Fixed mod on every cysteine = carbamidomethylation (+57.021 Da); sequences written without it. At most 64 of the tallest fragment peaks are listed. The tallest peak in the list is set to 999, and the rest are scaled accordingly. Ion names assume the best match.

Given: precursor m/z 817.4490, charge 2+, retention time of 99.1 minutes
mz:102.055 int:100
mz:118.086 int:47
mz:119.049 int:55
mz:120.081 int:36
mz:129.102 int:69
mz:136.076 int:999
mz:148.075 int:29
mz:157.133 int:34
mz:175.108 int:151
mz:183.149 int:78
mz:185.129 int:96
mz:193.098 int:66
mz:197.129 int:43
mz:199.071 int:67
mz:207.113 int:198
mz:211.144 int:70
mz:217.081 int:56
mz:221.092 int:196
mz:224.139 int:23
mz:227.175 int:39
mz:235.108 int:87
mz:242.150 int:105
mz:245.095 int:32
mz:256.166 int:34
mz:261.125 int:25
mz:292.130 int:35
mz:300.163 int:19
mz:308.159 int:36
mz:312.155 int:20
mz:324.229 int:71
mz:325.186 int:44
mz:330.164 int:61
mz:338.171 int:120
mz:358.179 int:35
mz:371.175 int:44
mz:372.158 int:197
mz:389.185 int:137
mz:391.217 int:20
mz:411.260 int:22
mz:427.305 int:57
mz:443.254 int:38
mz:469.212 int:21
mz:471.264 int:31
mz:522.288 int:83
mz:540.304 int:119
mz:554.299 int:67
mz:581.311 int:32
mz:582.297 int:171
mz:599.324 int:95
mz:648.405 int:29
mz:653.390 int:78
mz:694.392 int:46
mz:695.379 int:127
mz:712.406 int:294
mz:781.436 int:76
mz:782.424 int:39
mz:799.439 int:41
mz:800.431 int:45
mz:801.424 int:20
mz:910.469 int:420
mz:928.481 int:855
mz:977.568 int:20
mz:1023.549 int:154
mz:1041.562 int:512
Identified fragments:
118.09,y1 +V
175.11,y2 +G
338.17,y3 +Y
242.15,b2 +QL
389.19,b3 +M[Oxidation]
599.32,b5 +PL
712.41,b6 +L
799.44,b7 +S
928.48,b8 +E
1041.56,b9 +I
224.14,b2-H2O
325.19,b3-CH4SO
371.18,b3-H2O
372.16,b3-NH3
469.21,b4-NH3
581.31,b5-H2O
582.30,b5-NH3
648.41,b6-CH4SO
694.39,b6-H2O
695.38,b6-NH3
910.47,b8-H2O
977.57,b9-CH4SO
1023.55,b9-H2O
157.13,LA-CO internal
183.15,PL-CO internal
185.13,LA internal
193.10,YG-CO internal
199.07,SE-H2O internal
207.11,AY-CO internal
211.14,PL internal
217.08,SE internal
221.09,YG internal
227.18,LL internal
235.11,AY internal
245.10,M[Oxidation]P internal
256.17,LAA internal
261.13,LM[Oxidation] internal
292.13,AYG internal
312.16,LSE-H2O internal
324.23,PLL internal
330.16,LSE internal
358.18,LM[Oxidation]P internal
411.26,PLLS internal
471.26,LM[Oxidation]PL internal
540.30,PLLSE internal
653.39,PLLSEI internal
102.06,imm E
136.08,imm Y
Leading candidate: QLM[Oxidation]PLLSEILAAYGV 0.99
PTMs: oxidation on M3
Elemental formula: C75H124N16O22S
Theoretical neutral mass: 1632.8797 Da
Precursor mass error: +2.3 ppm
Matched intensity: 90%
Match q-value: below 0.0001
Measured neutral mass: 1632.883 Da
Order not shown by the fragments: Q1-L2, P4-L5, L10-A12

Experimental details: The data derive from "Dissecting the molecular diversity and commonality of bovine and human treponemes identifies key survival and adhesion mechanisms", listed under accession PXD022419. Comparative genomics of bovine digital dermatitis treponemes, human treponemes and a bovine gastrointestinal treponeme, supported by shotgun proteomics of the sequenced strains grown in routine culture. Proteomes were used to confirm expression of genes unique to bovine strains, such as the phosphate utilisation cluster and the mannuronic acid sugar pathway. Conditions of this sample: material: cell pellet. Digest: trypsin. Recorded on Q Exactive.